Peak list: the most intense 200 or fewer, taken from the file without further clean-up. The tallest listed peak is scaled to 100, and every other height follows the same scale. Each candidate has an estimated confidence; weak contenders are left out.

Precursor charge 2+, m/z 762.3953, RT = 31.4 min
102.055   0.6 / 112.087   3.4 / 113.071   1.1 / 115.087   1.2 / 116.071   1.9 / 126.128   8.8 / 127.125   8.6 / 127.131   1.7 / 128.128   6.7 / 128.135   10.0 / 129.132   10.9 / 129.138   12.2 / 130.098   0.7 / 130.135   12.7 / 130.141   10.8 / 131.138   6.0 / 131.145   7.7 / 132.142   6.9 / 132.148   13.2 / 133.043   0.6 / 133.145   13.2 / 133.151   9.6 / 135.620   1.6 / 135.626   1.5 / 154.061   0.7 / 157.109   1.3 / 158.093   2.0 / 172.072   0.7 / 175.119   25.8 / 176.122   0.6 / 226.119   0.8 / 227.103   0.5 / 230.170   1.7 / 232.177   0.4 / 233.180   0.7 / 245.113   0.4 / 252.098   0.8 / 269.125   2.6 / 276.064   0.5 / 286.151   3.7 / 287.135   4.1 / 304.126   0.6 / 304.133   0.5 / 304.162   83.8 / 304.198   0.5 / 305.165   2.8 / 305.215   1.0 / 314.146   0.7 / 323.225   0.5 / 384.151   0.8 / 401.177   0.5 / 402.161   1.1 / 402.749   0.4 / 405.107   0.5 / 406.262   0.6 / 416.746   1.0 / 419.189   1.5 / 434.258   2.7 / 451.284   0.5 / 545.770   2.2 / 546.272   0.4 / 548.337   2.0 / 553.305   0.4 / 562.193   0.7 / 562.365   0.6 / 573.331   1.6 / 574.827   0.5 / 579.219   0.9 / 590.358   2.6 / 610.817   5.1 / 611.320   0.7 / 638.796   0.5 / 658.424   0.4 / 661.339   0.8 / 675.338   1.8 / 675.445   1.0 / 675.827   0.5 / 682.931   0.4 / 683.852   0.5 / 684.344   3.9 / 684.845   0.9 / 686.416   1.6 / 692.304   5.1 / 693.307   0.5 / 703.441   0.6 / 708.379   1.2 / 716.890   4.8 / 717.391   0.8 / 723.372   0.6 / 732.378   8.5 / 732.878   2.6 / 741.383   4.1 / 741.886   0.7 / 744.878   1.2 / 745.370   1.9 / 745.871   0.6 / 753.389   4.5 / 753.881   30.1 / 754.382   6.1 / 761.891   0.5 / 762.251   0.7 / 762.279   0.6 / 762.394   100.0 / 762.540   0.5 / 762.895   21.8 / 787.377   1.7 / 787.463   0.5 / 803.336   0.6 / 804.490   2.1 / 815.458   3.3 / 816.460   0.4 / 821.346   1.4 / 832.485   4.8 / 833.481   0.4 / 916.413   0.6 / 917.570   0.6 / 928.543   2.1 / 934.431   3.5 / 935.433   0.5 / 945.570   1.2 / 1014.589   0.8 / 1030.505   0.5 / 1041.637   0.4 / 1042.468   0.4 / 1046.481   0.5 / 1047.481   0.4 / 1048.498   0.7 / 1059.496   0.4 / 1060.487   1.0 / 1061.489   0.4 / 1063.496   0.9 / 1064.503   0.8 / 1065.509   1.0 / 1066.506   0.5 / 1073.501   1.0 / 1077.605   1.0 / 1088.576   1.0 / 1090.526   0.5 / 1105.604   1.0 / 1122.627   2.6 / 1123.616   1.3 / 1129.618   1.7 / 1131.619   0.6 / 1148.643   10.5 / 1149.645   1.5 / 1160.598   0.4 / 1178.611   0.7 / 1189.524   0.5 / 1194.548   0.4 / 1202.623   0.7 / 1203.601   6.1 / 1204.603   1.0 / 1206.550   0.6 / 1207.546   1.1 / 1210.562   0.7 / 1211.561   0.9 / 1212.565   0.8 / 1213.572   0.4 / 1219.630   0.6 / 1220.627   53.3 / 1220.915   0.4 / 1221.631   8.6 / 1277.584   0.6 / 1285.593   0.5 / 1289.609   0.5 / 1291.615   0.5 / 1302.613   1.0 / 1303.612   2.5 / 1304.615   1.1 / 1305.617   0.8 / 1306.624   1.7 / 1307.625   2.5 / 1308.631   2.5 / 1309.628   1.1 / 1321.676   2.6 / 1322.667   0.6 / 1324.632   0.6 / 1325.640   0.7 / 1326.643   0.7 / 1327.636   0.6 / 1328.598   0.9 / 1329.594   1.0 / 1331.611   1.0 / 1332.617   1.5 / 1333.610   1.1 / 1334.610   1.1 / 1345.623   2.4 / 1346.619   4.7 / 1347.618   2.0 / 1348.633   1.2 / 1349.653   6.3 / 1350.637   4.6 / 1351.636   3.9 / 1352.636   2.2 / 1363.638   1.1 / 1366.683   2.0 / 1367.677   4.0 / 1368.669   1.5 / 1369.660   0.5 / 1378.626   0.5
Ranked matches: {"[+304.2071]-ERLELC[+57.0215]DER": "99%"}
PTMs: a TMTpro tag on the N-terminus and carbamidomethylation on C6
Formula: C56[13C]7H107N17[15N]2O22S
Calculated mass: 1522.7734 Da
Precursor error: +1.7 ppm
Matched intensity: 78%
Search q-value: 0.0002
Organism: Homo sapiens
Order not fixed by the main ion series: none
Assigned peaks: 175.119: y1, 304.162: y2, 419.189: y3, 579.219: y4, 692.304: y5, 821.346: y6, 934.431: y7, 1090.526: y8, 545.770: y8 2+, 434.258: b1, 590.358: b2, 703.441: b3, 832.485: b4, 416.746: b4 2+, 945.570: b5, 1105.604: b6, 553.305: b6 2+, 1220.627: b7, 610.817: b7 2+, 675.338: b8 2+, 157.109: y1-H2O, 158.093: y1-NH3, 286.151: y2-H2O, 287.135: y2-NH3, 401.177: y3-H2O, 402.161: y3-NH3, 562.193: y4-NH3, 803.336: y6-H2O, 916.413: y7-H2O, 1073.501: y8-NH3, 573.331: b2-NH3, 686.416: b3-NH3, 815.458: b4-NH3, 928.543: b5-NH3, 1088.576: b6-NH3, 1202.623: b7-H2O, 1203.601: b7-NH3, 406.262: a1, 562.365: a2, 675.445: a3, 804.490: a4, 917.570: a5, 1077.605: a6, 753.389: p-H2O 2+, 753.881: p-NH3 2+, 762.394: p 2+, 276.064: C[+57.0215]D internal, 405.107: C[+57.0215]DE internal, 102.055: imm(E), 112.087: imm(R-NH3), 133.043: imm(C(cam)), 305.215: whole tag, 126.128: reporter, 127.125: reporter, 127.131: reporter, 128.128: reporter, 128.135: reporter, 129.132: reporter, 129.138: reporter, 130.135: reporter, 130.141: reporter, 131.138: reporter, 131.145: reporter, 132.142: reporter, 132.148: reporter, 133.145: reporter, 133.151: reporter, 176.122: y1 iso1, 305.165: y2 iso1, 546.272: y8 2+ iso1, 611.320: b7 2+ iso1, 693.307: y5 iso1, 754.382: p-NH3 2+ iso1, 762.895: p 2+ iso1, 816.460: b4-NH3 iso1, 833.481: b4 iso1, 935.433: y7 iso1, 1204.603: b7-NH3 iso1, 1221.631: b7 iso1

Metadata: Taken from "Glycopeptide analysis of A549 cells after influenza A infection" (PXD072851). Host proteins cross-linked to influenza A haemagglutinin were knocked down by siRNA in A549 cells, and the effect on the host proteome and on haemagglutinin glycosylation after infection was measured. Full proteome and glycopeptide-enriched samples were TMT-labelled, pooled and pre-fractionated before LC-MS/MS; these runs are full-proteome fractions of one TMT set. Recorded for this sample: organism: Homo sapiens; influenza A virus; strain: A549; material: cells; fraction: F14. Cleaved with trypsin. The spectra were recorded with HCD fragmentation.